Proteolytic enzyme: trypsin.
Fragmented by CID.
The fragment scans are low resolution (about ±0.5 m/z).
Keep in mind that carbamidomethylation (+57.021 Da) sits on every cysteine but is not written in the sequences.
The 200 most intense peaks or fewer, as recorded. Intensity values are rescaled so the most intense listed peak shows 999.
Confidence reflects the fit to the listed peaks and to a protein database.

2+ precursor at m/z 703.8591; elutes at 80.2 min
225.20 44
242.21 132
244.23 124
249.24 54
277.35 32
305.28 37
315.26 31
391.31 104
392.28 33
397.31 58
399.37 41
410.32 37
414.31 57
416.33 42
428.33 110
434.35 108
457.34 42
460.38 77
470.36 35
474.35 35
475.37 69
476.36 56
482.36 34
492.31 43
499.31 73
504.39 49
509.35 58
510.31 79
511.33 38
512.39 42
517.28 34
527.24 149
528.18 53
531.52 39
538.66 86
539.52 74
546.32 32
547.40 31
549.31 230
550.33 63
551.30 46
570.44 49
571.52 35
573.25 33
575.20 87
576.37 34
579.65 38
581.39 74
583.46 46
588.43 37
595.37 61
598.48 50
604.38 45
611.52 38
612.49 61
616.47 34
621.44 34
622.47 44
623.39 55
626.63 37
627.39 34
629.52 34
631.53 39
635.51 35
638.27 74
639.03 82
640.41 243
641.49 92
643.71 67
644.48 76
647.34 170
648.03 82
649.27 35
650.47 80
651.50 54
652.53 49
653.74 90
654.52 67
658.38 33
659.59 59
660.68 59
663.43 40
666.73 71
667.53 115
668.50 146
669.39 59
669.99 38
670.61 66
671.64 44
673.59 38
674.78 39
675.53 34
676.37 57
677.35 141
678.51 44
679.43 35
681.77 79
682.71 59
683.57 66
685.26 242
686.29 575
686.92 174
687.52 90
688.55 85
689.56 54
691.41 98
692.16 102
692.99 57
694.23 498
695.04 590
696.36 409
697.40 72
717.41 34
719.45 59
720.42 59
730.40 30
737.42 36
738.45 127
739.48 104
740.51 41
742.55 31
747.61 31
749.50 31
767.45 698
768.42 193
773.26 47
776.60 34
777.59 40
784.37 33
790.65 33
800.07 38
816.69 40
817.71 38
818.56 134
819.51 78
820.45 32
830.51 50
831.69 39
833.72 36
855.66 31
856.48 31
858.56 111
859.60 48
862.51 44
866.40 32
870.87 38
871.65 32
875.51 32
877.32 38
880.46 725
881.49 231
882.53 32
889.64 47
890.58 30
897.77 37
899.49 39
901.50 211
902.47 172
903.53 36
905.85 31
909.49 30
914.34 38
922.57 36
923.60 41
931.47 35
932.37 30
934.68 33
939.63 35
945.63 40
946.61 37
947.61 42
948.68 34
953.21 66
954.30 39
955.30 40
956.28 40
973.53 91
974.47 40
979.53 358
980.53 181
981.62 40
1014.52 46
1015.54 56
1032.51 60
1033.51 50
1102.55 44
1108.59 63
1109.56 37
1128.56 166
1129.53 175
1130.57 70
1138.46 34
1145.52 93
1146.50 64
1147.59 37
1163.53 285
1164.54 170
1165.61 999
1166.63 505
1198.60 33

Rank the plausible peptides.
{"IQGEVLAFDEGTK": "confident"}

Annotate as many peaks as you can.
y3 305.28 | y4 434.35 | y5 549.31 | y6 696.36 | y7 767.45 | y8 880.46 | y9 979.53 | y10 1108.59 | y11 1165.61 | y12 2+ 647.34 | b2 242.21 | b4 428.33 | b5 527.24 | b6 640.41 | b8 858.56 | b9 973.53 | b10 1102.55 | y8-H2O 862.51 | b2-NH3 225.20 | b5-H2O 509.35 | b5-NH3 510.31 | b6-NH3 623.39 | a5 499.31 | parent-H2O 2+ 695.04 | b5 13C 528.18 | y5 13C 550.33 | b6 13C 641.49 | y6 13C 697.40 | y7 13C 768.42 | b8 13C 859.60 | y8 13C 881.49 | b9 13C 974.47 | y9 13C 980.53 | y10 13C 1109.56 | y11 13C 1166.63

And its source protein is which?
AD domain-containing protein (A0A8W8MDF9), residues 29 to 41.

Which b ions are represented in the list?
b2, b4, b5, b6, b8, b9 and b10.

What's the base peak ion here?
That's y11 at m/z 1165.61, in other words the last 11 residues (GEVLAFDEGTK), charge 1+.

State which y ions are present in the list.
y3, y4, y5, y6, y7, y8, y9, y10, y11 and y12.